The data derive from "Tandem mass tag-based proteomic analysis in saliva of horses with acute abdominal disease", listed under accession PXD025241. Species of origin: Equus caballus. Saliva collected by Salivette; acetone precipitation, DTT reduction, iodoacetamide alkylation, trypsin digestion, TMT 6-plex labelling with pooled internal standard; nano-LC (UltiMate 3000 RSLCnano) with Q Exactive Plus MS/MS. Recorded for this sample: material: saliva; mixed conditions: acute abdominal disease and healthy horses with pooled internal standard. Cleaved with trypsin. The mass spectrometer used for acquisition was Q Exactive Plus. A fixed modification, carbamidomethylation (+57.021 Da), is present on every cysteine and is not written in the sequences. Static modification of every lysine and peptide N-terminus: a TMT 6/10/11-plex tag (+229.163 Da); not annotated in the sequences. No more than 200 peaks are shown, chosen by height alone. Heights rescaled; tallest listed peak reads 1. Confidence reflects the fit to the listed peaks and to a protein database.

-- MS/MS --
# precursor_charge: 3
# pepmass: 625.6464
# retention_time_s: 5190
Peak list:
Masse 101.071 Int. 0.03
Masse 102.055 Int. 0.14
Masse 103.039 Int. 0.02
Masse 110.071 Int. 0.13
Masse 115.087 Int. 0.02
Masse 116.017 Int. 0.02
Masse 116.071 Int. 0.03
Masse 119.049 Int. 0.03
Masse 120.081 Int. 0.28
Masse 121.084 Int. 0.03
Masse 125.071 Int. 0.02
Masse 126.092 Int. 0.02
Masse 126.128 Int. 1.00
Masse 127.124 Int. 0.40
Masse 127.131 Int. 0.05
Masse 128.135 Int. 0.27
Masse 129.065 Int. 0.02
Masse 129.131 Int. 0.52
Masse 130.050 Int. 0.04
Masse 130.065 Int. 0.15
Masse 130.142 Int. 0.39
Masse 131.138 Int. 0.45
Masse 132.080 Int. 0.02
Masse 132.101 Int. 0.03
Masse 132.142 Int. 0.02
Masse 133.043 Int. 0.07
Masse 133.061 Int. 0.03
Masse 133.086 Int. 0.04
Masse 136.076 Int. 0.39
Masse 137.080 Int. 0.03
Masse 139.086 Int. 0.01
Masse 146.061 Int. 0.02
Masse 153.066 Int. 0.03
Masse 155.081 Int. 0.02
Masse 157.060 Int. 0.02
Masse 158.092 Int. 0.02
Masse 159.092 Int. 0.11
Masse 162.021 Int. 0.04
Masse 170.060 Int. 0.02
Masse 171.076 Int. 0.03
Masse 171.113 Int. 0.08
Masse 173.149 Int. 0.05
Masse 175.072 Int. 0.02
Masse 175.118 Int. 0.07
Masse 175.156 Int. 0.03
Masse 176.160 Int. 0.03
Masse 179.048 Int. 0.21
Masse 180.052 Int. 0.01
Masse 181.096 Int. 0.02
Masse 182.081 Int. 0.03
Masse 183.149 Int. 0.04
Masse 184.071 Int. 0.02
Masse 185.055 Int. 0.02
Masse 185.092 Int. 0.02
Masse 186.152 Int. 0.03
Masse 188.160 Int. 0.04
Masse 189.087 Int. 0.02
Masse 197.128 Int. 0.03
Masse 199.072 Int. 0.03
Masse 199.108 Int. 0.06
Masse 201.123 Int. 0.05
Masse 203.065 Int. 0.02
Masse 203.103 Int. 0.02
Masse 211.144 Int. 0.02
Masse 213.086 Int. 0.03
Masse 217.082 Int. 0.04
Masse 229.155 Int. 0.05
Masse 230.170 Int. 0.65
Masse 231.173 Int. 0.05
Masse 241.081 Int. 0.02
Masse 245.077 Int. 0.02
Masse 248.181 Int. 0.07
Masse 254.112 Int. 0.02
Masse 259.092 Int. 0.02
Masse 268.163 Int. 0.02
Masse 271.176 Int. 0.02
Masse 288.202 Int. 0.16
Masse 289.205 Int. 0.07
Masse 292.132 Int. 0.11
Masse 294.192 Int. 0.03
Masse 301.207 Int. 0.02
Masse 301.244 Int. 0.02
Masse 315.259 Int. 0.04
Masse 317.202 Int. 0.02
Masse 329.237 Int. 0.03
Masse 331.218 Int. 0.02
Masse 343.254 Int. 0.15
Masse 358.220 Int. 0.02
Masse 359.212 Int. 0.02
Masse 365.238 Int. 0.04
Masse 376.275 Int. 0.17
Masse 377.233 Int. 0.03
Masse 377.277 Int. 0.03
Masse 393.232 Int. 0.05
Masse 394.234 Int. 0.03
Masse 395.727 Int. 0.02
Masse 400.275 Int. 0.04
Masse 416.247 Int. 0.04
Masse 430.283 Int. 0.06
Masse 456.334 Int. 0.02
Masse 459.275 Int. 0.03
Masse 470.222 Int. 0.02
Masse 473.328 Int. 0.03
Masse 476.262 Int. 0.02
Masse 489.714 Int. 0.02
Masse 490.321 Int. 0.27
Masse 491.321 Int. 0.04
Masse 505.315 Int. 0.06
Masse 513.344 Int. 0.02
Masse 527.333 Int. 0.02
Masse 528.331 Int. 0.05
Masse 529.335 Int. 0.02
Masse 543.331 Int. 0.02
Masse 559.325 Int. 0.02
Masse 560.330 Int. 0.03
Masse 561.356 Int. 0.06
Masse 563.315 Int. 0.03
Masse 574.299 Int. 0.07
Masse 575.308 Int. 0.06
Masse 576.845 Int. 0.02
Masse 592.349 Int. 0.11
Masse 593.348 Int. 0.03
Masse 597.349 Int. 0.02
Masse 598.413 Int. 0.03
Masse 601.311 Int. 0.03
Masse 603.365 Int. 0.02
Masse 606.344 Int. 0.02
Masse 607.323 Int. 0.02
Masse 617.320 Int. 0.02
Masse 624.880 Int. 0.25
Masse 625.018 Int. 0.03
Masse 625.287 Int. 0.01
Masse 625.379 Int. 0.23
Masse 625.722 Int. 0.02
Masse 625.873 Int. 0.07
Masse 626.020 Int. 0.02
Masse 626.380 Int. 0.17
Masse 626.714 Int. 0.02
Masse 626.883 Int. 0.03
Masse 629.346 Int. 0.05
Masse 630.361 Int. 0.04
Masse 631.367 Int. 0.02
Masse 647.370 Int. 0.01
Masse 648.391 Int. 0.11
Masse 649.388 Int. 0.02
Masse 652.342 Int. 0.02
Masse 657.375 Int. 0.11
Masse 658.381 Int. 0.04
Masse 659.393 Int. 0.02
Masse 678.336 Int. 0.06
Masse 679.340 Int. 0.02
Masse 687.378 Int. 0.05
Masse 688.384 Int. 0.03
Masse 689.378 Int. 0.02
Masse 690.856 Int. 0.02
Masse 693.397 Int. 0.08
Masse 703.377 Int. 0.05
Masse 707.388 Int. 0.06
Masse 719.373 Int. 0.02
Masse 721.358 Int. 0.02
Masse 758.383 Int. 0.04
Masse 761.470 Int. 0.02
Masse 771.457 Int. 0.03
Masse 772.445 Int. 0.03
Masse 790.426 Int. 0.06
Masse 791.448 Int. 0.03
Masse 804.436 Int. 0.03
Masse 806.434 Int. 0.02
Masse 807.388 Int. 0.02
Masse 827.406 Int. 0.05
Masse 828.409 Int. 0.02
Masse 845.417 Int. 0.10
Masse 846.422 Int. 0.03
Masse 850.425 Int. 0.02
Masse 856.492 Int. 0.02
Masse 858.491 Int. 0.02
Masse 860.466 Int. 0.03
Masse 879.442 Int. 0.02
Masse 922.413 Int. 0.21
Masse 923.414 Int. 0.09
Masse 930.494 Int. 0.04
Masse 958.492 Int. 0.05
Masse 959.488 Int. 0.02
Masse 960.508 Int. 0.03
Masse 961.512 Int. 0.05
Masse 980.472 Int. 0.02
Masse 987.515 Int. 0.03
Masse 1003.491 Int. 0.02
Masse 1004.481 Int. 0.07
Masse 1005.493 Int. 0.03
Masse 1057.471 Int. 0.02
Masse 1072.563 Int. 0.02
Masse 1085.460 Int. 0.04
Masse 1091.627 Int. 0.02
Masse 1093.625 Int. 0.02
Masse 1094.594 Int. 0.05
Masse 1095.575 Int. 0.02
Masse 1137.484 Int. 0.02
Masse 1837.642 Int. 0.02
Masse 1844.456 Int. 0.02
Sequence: WFDEDYPTSEK - secure, 99%
Calculated mass: 1873.9140 Da
Precursor error: +1.8 ppm
Bonds covered: 10 of 10
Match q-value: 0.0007
Source protein: VWFD domain-containing protein (A0A3Q2HF40)
Taxon: Equus caballus
Measured neutral mass: 1873.917 Da
Fragment assignments: E immonium = 102.055; F immonium = 120.081; F immonium+i = 121.084; reporter = 126.128; reporter = 127.124; reporter = 127.131; reporter = 128.135; reporter = 129.131; reporter = 130.142; reporter = 131.138; reporter+i = 132.142; Y immonium = 136.076; Y immonium+i = 137.080; W immonium = 159.092; intact tag = 230.170; intact tag+i = 231.173; y1 = 376.275; y1+i = 377.277; y5^2 = 395.727; b1 = 416.247; y2 = 505.315; b2 = 563.315; y3 = 592.349; y3+i = 593.348; b3 = 678.336; b3+i = 679.340; y4 = 693.397; y5-H2O = 772.445; b4 = 807.388; b5 = 922.413; b5+i = 923.414; a6 = 1057.471; b6 = 1085.460